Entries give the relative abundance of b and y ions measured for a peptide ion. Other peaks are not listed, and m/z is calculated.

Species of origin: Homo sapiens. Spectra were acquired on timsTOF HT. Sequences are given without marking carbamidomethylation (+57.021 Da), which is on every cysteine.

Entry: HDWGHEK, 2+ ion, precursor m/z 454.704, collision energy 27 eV
  253.093  0.29 <b2>
  276.155  0.43 <y2>
  413.214  0.73 <y3>
  439.172  0.17 <b3>
  470.236  0.49 <y4>
  496.194  0.99 <b4>
  633.253  0.16 <b5>
  656.315  0.38 <y5>
  762.295  0.12 <b6>
  771.342  1.00 <y6>

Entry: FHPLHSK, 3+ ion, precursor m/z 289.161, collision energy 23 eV
  285.135  0.62 <b2>
  371.204  1.00 <y3>
  382.187  0.99 <b3>
  484.288  0.34 <y4>
  581.341  0.50 <y5>

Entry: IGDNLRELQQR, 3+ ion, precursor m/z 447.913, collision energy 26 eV
  400.183  0.31 <b4>
  415.236  0.25 <y6^2+>
  431.236  0.25 <y3>
  520.280  0.23 <b9^2+>
  528.799  0.16 <y8^2+>
  544.320  0.12 <y4>
  586.313  0.32 <y9^2+>
  614.823  1.00 <y10^2+>
  673.363  0.31 <y5>
  798.410  0.12 <b7>

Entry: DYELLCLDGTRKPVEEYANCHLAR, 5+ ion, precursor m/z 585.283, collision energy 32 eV
  279.098  0.64 <b2>
  359.240  0.72 <y3>
  408.140  0.60 <b3>
  421.208  0.65 <y7^2+>
  496.299  0.69 <y4>
  502.740  0.40 <y8^2+>
  567.261  0.85 <y9^2+>
  631.783  1.00 <y10^2+>
  634.308  0.37 <b5>
  656.330  0.32 <y5>
  729.843  0.33 <y12^2+>
  770.373  0.52 <y6>
  793.891  0.38 <y13^2+>
  841.410  0.85 <y7>
  922.465  0.41 <y15^2+>
  950.976  0.49 <y16^2+>
  959.964  1.00 <b16^2+>
  1004.473  0.28 <y8>
  1008.489  0.98 <y17^2+>
  1065.031  0.33 <y18^2+>
  1133.516  0.54 <y9>
  1145.047  0.49 <y19^2+>
  1262.558  0.38 <y10>
  1361.627  0.24 <y11>

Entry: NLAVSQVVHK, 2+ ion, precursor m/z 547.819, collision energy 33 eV
  228.134  0.21 <b2>
  284.172  0.27 <y2>
  299.171  0.20 <b3>
  383.240  0.17 <y3>
  398.240  0.07 <b4>
  482.309  0.11 <y4>
  485.272  0.12 <b5>
  610.367  0.08 <y5>
  613.330  0.02 <b6>
  697.399  0.67 <y6>
  712.399  0.04 <b7>
  796.468  0.76 <y7>
  811.467  0.01 <b8>
  867.505  1.00 <y8>
  948.526  0.01 <b9>
  980.589  0.04 <y9>

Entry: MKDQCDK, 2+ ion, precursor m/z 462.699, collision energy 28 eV
  375.170  0.50 <b3>
  422.170  0.80 <y3>
  503.228  0.67 <b4>
  550.229  0.62 <y4>
  665.256  1.00 <y5>
  778.286  0.35 <b6>
  793.351  0.68 <y6>

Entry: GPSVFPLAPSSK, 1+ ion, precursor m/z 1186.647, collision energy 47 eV
  489.267  0.73 <y5>
  698.387  0.67 <b7>
  699.404  1.00 <y7>
  769.424  0.96 <b8>
  846.472  0.33 <y8>
  866.477  0.35 <b9>
  1040.541  0.54 <b11>

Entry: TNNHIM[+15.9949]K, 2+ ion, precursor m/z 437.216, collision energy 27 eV
  294.148  0.95 <y2>
  330.141  0.72 <b3>
  407.232  1.00 <y3>
  467.200  0.52 <b4>
  544.291  0.48 <y4>
  580.284  0.46 <b5>
  727.319  0.62 <b6>
  772.377  0.46 <y6>

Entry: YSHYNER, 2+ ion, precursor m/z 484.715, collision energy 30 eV
  304.162  0.24 <y2>
  418.204  0.18 <y3>
  581.268  1.00 <y4>
  665.268  0.28 <b5>
  718.327  0.54 <y5>
  805.359  0.35 <y6>

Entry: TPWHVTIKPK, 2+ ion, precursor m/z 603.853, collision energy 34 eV
  244.166  0.41 <y2>
  372.261  0.72 <y3>
  385.187  0.44 <b3>
  522.246  0.59 <b4>
  586.392  0.63 <y5>
  621.314  0.47 <b5>
  685.461  0.36 <y6>
  822.520  1.00 <y7>
  835.446  0.35 <b7>
  963.541  0.39 <b8>
  1008.599  0.23 <y8>

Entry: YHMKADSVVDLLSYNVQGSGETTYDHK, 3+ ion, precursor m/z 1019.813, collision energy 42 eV
  284.172  0.20 <y2>
  399.199  0.16 <y3>
  432.170  0.20 <b3>
  560.265  0.24 <b4>
  562.262  0.19 <y4>
  573.766  0.33 <b10^2+>
  611.770  0.22 <y11^2+>
  630.308  1.00 <b11^2+>
  686.850  0.31 <b12^2+>
  718.326  0.20 <y13^2+>
  746.329  0.13 <b6>
  764.357  0.29 <y6>
  868.919  0.32 <b15^2+>
  899.916  0.34 <y16^2+>
  918.453  0.31 <b16^2+>
  1013.971  0.31 <y18^2+>
  1031.498  0.17 <b9>
  1037.453  0.10 <y9>
  1094.475  0.14 <y10>
  1222.533  0.16 <y11>
  1321.602  0.39 <y12>
  1459.725  0.24 <b13>

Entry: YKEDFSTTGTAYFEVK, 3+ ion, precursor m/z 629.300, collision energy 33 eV
  375.224  0.70 <y3>
  385.671  0.54 <b6^2+>
  522.292  0.50 <y4>
  536.235  0.45 <b4>
  683.304  1.00 <b5>
  685.356  0.65 <y5>
  733.346  0.63 <y13^2+>
  756.393  0.61 <y6>
  770.336  0.28 <b6>
  857.440  0.65 <y7>
  914.462  0.64 <y8>
  972.431  0.54 <b8>
  1015.509  0.32 <y9>
  1116.557  0.48 <y10>

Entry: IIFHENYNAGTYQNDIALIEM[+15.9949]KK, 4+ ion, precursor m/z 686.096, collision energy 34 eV
  389.231  0.25 <y6^2+>
  422.243  0.52 <y3>
  424.749  1.00 <y7^2+>
  481.291  0.83 <y8^2+>
  516.251  0.77 <b8^2+>
  551.286  0.75 <y4>
  551.769  0.86 <b9^2+>
  595.826  0.56 <y10^2+>
  640.345  0.70 <b5>
  659.855  0.51 <y11^2+>
  664.370  0.47 <y5>
  741.387  0.29 <y12^2+>
  754.388  0.45 <b6>
  776.365  0.37 <b13^2+>
  777.454  0.30 <y6>
  820.422  0.81 <y14^2+>
  848.491  0.34 <y7>
  855.940  0.34 <y15^2+>
  917.452  0.78 <b7>
  1031.495  0.30 <b8>
  1076.602  0.54 <y9>
  1102.532  0.36 <b9>
  1159.553  0.37 <b10>
  1190.645  0.37 <y10>
  1318.703  0.32 <y11>

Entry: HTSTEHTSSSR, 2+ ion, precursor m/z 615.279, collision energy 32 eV
  239.114  0.99 <b2>
  349.183  1.00 <y3>
  436.215  0.67 <y4>
  556.236  0.56 <b5>
  674.322  0.63 <y6>
  794.343  0.40 <b7>
  803.364  0.45 <y7>
  904.412  0.34 <y8>
  991.444  0.40 <y9>
  1092.492  0.54 <y10>